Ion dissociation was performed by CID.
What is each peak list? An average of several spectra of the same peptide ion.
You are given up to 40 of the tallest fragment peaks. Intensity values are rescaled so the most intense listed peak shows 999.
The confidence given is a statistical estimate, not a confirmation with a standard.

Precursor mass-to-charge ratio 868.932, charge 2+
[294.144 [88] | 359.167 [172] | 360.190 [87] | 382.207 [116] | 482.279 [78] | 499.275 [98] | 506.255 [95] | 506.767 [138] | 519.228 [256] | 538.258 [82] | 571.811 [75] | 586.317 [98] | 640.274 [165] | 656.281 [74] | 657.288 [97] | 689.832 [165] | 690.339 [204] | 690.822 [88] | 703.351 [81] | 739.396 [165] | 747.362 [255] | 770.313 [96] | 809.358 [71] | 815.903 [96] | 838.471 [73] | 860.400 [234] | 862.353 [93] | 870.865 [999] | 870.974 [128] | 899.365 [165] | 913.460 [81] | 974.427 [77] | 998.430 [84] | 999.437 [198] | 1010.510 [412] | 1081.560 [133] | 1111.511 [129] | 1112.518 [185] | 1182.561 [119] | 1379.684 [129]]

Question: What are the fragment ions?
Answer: 359.167 -> b3; 382.207 -> internal-NPVA; 519.228 -> y4; 538.258 -> b5-17; 656.281 -> y5; 689.832 -> y12^2; 690.339 -> y12^2 13C; 739.396 -> b7; 770.313 -> y6; 838.471 -> b8; 860.400 -> precursor-17^2; 899.365 -> y7; 998.430 -> y8; 1081.560 -> b10; 1111.511 -> y9; 1182.561 -> y10

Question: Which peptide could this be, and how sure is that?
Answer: LMNPVALVENHPSC(cam)R, very strong, 99%

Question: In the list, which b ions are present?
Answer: b3, b7, b8 and b10.